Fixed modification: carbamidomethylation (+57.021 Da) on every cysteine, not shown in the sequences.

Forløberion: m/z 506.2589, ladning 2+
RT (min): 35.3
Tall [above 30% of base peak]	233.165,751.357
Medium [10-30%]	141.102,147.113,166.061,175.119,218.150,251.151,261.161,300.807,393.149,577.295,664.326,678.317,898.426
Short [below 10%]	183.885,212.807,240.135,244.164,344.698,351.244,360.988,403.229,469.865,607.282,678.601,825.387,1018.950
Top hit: LFSSSSNAAK
Assignment confidence: 0.99
PTMs: none; Precursor mass error: -0.0 ppm; Share of listed intensity explained: 62%; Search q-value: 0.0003; From protein: C-Jun-amino-terminal kinase-interacting protein 4 (Spag9, A0A0G2K6E8); Species: Rattus norvegicus; Neutral mass: 1010.503 Da
Marked peaks: 147.113 is y(1); 218.150 is y(2); 233.165 is a(2); 261.161 is b(2); 403.229 is y(4); 577.295 is y(6); 664.326 is y(7); 751.357 is y(8); 898.426 is y(9)

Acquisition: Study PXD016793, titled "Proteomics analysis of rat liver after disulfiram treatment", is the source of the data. Sampled organism(s): Rattus norvegicus. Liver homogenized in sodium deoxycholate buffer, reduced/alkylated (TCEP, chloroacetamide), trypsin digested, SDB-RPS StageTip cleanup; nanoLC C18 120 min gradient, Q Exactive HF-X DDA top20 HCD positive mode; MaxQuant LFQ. Peptides were produced with trypsin as the protease. Fragmentation technique: HCD.